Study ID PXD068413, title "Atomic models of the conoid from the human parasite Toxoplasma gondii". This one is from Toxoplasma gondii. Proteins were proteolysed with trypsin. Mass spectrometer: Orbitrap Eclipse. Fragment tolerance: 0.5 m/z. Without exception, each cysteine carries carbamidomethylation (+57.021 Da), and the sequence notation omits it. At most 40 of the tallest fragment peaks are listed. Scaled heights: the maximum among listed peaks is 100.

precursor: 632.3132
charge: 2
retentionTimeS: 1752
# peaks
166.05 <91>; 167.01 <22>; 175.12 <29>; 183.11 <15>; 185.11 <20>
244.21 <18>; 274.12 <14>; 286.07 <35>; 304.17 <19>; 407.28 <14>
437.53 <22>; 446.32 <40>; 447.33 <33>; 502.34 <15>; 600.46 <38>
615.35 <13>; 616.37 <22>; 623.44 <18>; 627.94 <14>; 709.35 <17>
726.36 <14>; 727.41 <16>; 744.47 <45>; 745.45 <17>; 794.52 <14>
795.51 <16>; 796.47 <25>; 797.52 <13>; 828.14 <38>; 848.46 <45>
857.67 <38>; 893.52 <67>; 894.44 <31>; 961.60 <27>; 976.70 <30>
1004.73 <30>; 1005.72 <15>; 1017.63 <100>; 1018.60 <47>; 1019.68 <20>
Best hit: VM[Oxidation]CLQNEVVR (firm, 99%)
Mods: oxidation on M2; Chemical formula: C51H90N16O17S2; Calculated monoisotopic mass: 1262.6111 Da; Precursor mass error: +0.6 ppm; Matched intensity: 32%; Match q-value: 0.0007; Observed mass: 1262.612 Da
Peak labels: 175.12 = y1 | 274.12 = y2 | 407.28 = b3 | 502.34 = y4 or b4-H2O | 616.37 = y5 | 623.44 = parent-H2O++ | 726.36 = y6-H2O | 727.41 = y6-NH3 | 744.47 = y6 | 857.67 = y7 | 1017.63 = y8 | 1018.60 = y8 isotope